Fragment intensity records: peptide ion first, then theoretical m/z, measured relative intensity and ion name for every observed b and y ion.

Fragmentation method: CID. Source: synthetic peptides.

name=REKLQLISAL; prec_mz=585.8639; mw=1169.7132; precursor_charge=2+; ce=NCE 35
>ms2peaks
1) 203.14   5 [y2]
2) 286.15   9 [b2]
3) 290.17   10 [y3]
4) 328.20   3 [b5++]
5) 384.74   22 [b6++]
6) 403.26   9 [y4]
7) 414.25   24 [b3]
8) 441.28   66 [b7++]
9) 484.80   22 [b8++]
10) 516.34   10 [y5]
11) 520.32   100 [b9++]
12) 527.33   26 [b4]
13) 644.40   3 [y6]
14) 655.39   45 [b5]
15) 757.48   3 [y7]
16) 768.47   48 [b6]
17) 881.56   90 [b7]
18) 885.58   3 [y8]
19) 968.59   7 [b8]
20) 1039.63   5 [b9]

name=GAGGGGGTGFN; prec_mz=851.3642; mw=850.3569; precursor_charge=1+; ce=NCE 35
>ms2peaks
1) 438.20   8 [y4]
2) 495.22   12 [y5]
3) 515.22   8 [b8]
4) 552.24   15 [y6]
5) 572.24   8 [b9]
6) 609.26   19 [y7]
7) 666.28   27 [y8]
8) 719.31   54 [b10]
9) 723.31   100 [y9]
10) 794.34   4 [y10]

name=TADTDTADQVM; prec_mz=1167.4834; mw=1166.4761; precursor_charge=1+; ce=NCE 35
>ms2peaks
1) 504.19   2 [b5]
2) 605.24   1 [b6]
3) 664.30   2 [y6]
4) 676.28   6 [b7]
5) 791.31   10 [b8]
6) 880.37   2 [y8]
7) 919.36   26 [b9]
8) 995.40   2 [y9]
9) 1018.43   100 [b10]

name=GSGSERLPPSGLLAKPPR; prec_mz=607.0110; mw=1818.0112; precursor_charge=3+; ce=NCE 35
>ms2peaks
1) 175.12   3 [y1]
2) 249.16   4 [y4++]
3) 272.17   3 [y2]
4) 284.68   5 [y5++]
5) 341.22   17 [y6++]
6) 344.17   1 [b7++]
7) 369.22   70 [y3]
8) 392.70   6 [b8++]
9) 397.77   5 [y7++]
10) 418.16   2 [b5]
11) 426.28   9 [y8++]
12) 441.23   4 [b9++]
13) 469.79   4 [y9++]
14) 484.74   4 [b10++]
15) 497.32   50 [y4]
16) 513.25   28 [b11++]
17) 518.32   6 [y10++]
18) 566.85   23 [y11++]
19) 568.36   100 [y5]
20) 569.80   86 [b12++]
21) 574.26   9 [b6]
22) 623.39   3 [y12++]
23) 626.34   35 [b13++]
24) 661.86   34 [b14++]
25) 681.44   40 [y6]
26) 687.34   24 [b7]
27) 701.44   7 [y13++]
28) 725.90   2 [b15++]
29) 765.96   6 [y14++]
30) 774.43   4 [b16++]
31) 784.39   6 [b8]
32) 794.52   5 [y7]
33) 809.48   8 [y15++]
34) 822.96   2 [b17++]
35) 837.99   15 [y16++]
36) 851.55   5 [y8]
37) 881.45   1 [b9]
38) 938.58   6 [y9]
39) 968.48   6 [b10]
40) 1025.50   13 [b11]
41) 1035.63   7 [y10]
42) 1138.59   24 [b12]
43) 1251.67   11 [b13]
44) 1322.71   12 [b14]

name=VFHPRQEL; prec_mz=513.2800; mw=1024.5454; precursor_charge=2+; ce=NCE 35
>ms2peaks
1) 247.14   3 [b2]
2) 321.68   1 [y5++]
3) 383.21   1 [b6++]
4) 384.20   42 [b3]
5) 390.21   100 [y6++]
6) 447.73   13 [b7++]
7) 463.75   12 [y7++]
8) 481.26   1 [b4]
9) 545.30   2 [y4]
10) 637.36   1 [b5]
11) 642.36   86 [y5]
12) 779.42   21 [y6]